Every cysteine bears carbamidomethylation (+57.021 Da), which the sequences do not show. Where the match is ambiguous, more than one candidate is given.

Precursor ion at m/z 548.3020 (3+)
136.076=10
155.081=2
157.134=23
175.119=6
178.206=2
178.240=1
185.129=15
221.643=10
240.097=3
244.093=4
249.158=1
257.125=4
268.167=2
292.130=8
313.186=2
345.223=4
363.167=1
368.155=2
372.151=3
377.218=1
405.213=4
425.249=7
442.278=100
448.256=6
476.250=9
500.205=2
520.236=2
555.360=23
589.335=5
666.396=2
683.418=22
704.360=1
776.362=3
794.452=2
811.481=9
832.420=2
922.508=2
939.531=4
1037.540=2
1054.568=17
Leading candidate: ALAGYIDQQQIPGLR
Assignment confidence: firm
PTMs: none; Calculated mass: 1641.8839 Da; Mass error: +0.2 ppm; Matched intensity: 95%; Bonds covered: 11 of 14; From protein: 6-phosphofructo-2-kinase/fructose-2, 6-bisphosphatase isoform X1 (LOC113501737, A0A7E5WDF3); Position in protein: 313-327; Species: Trichoplusia ni; Precursor neutral mass: 1641.884 Da
Peak labels: imm(Y) = 136.076 | int(PG) = 155.081 | a2 = 157.134 | y1 = 175.119 | b2 = 185.129 | y4++ = 221.643 | int(DQ) = 244.093 | int(QQ) = 257.125 | int(IPG) = 268.167 | int(AGY) = 292.130 | b4 = 313.186 | y3 = 345.223 | int(DQQ) = 372.151 | int(LAGY) = 405.213 | y4-NH3 = 425.249 | y4 = 442.278 | a5 = 448.256 | b5 = 476.250 | int(YIDQ) = 520.236 | y5 = 555.360 | b6 = 589.335 | y6-NH3 = 666.396 | y6 = 683.418 | b7 = 704.360 | y7-NH3 = 794.452 | y7 = 811.481 | b8 = 832.420 | y8-NH3 = 922.508 | y8 = 939.531 | y9-NH3 = 1037.540 | y9 = 1054.568

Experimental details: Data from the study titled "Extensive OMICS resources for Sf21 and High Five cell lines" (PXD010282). The study's record names Spodoptera frugiperda and Trichoplusia ni. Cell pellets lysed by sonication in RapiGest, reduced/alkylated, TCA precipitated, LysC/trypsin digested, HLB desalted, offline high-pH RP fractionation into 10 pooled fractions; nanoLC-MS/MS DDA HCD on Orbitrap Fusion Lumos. Peptides were produced with trypsin as the protease. Multiply charged fragments may be listed at their singly charged m/z, since the data were charge-deconvoluted.